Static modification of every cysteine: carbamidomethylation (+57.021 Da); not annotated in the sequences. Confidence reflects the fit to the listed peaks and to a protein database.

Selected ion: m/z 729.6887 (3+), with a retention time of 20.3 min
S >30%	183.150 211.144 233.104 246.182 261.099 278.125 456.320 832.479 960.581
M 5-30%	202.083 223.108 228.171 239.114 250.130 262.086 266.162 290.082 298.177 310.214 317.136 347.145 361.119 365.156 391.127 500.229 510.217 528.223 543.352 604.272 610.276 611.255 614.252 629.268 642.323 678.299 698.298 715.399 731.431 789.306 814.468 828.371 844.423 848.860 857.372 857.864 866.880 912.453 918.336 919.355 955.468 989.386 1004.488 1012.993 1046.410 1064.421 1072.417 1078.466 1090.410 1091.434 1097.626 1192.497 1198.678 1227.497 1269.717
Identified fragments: {"278.125": "b2", "246.182": "y2", "832.479": "y8", "456.320": "y4", "183.150": "int(PI-28)", "261.099": "b2-17", "211.144": "int(PI)", "960.581": "y9", "365.156": "b3", "266.162": "int(HK)", "731.431": "y7", "528.223": "b4", "918.336": "b7", "1072.417": "b9-18", "228.171": "y2-18", "611.255": "b5-18", "202.083": "int(NS)", "989.386": "b8", "1090.410": "b9", "857.864": "b15-17^2", "239.114": "int(TH)", "629.268": "b5", "310.214": "int(PIV)", "262.086": "int(TC)", "543.352": "y5", "1097.626": "y10", "857.372": "b15-18^2", "789.306": "b6", "250.130": "a2", "1227.497": "b10", "290.082": "int(CE)", "814.468": "y8-18", "1269.717": "y12", "955.468": "y17^2", "678.299": "b11^2", "1198.678": "y11", "361.119": "int(CEA)", "510.217": "b4-18", "347.145": "b3-18", "614.252": "b10^2", "391.127": "int(TCE)", "500.229": "a4", "298.177": "int(SPI)"}
Peptide matches:
  [+26.0157]-HNSYTCEATHKTSTSPIVK, 0.80
Precursor neutral mass: 2186.044 Da

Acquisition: Digestion protease: trypsin. Setup: Q Exactive, HCD.